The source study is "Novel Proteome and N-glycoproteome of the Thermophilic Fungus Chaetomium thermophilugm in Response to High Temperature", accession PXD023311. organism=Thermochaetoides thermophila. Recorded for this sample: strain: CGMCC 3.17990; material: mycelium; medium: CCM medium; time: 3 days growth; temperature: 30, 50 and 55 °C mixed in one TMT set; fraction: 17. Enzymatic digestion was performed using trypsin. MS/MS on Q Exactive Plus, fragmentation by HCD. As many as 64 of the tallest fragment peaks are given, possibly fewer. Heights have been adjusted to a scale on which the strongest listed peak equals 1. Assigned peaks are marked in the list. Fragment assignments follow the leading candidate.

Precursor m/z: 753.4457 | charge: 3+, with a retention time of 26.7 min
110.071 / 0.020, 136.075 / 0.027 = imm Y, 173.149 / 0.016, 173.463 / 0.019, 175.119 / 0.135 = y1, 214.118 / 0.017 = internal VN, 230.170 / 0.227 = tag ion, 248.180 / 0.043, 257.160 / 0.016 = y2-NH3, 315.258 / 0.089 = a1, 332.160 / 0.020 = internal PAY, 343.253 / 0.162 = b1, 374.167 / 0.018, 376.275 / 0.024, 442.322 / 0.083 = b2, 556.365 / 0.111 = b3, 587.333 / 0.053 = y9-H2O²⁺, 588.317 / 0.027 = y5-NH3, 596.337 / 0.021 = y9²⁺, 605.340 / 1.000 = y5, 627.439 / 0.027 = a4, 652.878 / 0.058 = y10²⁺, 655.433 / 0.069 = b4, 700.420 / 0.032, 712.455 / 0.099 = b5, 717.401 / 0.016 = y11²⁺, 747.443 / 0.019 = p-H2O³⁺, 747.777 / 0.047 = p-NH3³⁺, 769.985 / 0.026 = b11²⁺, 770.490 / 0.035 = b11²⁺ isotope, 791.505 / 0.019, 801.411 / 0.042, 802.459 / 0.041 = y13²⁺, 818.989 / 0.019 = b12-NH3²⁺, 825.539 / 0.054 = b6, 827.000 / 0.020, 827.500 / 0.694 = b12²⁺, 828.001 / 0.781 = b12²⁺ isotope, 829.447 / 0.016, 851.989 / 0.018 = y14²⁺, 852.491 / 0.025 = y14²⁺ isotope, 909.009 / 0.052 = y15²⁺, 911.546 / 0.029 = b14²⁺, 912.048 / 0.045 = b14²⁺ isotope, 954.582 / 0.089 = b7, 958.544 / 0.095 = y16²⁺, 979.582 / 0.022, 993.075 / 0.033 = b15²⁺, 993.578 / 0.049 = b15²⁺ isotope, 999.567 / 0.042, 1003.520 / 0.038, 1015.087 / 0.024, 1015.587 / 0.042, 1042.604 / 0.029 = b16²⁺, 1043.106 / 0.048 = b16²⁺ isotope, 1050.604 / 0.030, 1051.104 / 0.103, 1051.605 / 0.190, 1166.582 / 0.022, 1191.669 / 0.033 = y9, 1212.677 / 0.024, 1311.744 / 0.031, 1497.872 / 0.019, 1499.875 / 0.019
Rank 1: (+229.16)-IVNVGLELGGK(+229.16)DPAYVR
Confidence: very strong, 99%
Modifications: a TMT 6/10/11-plex tag on the N-terminus and a TMT 6/10/11-plex tag on K11 | Calculated monoisotopic mass: 2257.3200 Da | Mass error: -2.1 ppm | Bond coverage: 13 of 16 | Neutral mass: 2257.315 Da